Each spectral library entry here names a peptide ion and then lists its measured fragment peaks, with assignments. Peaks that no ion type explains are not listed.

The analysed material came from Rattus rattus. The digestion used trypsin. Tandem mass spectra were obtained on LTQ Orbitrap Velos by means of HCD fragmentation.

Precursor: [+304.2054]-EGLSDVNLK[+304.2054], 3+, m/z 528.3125
143.117 10 int. GL-CO
171.113 4 int. GL
203.066 10 int. SD
214.119 7 int. VN
305.209 11 intact tag
406.257 6 a1
434.252 67 b1
451.315 78 y1
473.262 5 b2-H2O
491.273 100 b2
564.398 17 y2
576.363 22 a3
604.357 32 b3
661.419 11 y3-NH3
663.395 4 a4
673.379 8 b4-H2O
678.441 13 y3
691.390 12 b4
788.407 8 b5-H2O
806.416 89 b5
905.483 6 b6
1019.529 6 b7
Confidence: 99%

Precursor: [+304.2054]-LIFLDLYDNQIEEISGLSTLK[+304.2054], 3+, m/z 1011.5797
101.071 6 immonium Q
136.076 46 immonium Y
197.128 9 int. TL-H2O
201.124 10 int. IS
215.138 10 int. TL
229.118 8 int. LD
230.077 9 int. DN
240.134 6 int. ISG-H2O
241.082 9 int. EE-H2O
243.109 10 int. NQ
243.134 11 int. IE
258.145 5 int. ISG
259.092 12 int. EE
279.097 8 int. YD
305.209 15 intact tag
358.136 7 int. DNQ
376.186 17 int. FLD
390.299 12 a1
392.183 6 int. DLY
393.142 8 int. YDN
418.294 100 b1
451.315 54 y1
489.270 7 int. IFLD
503.383 10 a2
531.378 83 b2
564.399 18 y2
650.451 11 a3
665.447 12 y3
678.447 48 b3
752.480 19 y4
791.530 23 b4
906.556 89 b5
922.587 9 y6
1009.613 10 y7
1019.641 36 b6
1182.702 6 b7
1297.729 5 b8
Confidence: 90%

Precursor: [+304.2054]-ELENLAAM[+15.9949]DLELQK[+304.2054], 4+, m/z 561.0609
101.071 7 immonium Q
102.055 20 immonium E
200.139 5 int. NL-CO
201.124 10 int. DL-CO
219.080 12 int. AM[+15.9949]
225.124 5 int. LE-H2O
228.134 5 int. NL
229.119 5 int. DL
242.150 6 int. LQ
243.134 12 int. LE
263.070 34 int. M[+15.9949]D
305.210 11 intact tag
334.107 42 int. AM[+15.9949]D
357.177 6 int. LEN
376.155 12 int. M[+15.9949]DL
405.144 14 int. AAM[+15.9949]D
406.257 5 a1
434.253 85 b1
451.316 82 y1
505.199 5 int. M[+15.9949]DLE
519.340 8 a2
529.327 5 b2-H2O
547.336 45 b2
579.374 26 y2
648.381 5 a3
676.380 47 b3
692.458 28 y3
762.429 5 a4
790.423 100 b4
821.502 15 y4
875.508 6 a5
903.506 31 b5
934.586 5 y5
957.523 8 b6-NH3
974.543 28 b6
1045.585 12 b7
1049.614 6 y6
Confidence: 99%

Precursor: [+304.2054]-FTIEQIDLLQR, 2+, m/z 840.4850
101.071 36 immonium Q
102.055 17 immonium E
112.087 12 immonium R-NH3
158.092 26 y1-NH3
175.119 100 y1
286.152 32 y2-NH3
303.177 16 y2
305.208 11 intact tag
424.285 19 a1
452.280 33 b1
529.346 51 y4
535.315 24 b2-H2O
553.326 13 b2
Confidence: 99%

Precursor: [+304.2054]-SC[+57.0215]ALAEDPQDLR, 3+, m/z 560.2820
102.055 7 immonium E
133.043 8 immonium C(cam)
157.133 5 int. AL-CO
158.092 7 y1-NH3
173.092 6 int. AE-CO
175.119 29 y1
185.128 4 int. AL
201.087 7 int. AE
226.118 11 int. PQ
244.093 4 int. QD
271.176 7 y2-NH3
288.203 95 y2
305.209 6 intact tag
314.674 5 y5++
341.145 26 int. DPQ
386.202 3 y3-NH3
392.240 17 b1
403.229 8 y3
454.229 5 int. PQDL
456.172 3 int. DPQD
514.257 4 y4-NH3
524.276 14 a2
531.289 8 y4
534.261 11 b2-H2O
552.271 43 b2
595.313 24 a3
605.299 3 b3-H2O
611.315 8 y5-NH3
623.308 62 b3
628.340 100 y5
708.397 6 a4
736.393 15 b4
743.367 8 y6
807.427 4 b5
872.409 8 y7
943.445 8 y8
1051.500 4 b7
Confidence: 99%

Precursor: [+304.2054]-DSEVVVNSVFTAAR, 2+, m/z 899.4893
102.055 19 immonium E
112.087 17 immonium R-NH3
158.092 54 y1-NH3
175.119 95 y1
229.132 19 y2-NH3
246.157 13 y2
283.140 58 int. VNS-H2O
301.151 45 int. VNS
302.150 18 int. VNS 13C
316.149 39 int. SEV
317.193 12 y3
420.237 100 b1
479.274 17 a2
489.260 13 b2-H2O
507.269 33 b2
608.318 32 a3
618.302 19 b3-H2O
636.311 92 b3
707.384 17 a4
735.381 50 b4
834.447 23 b5
Confidence: 90%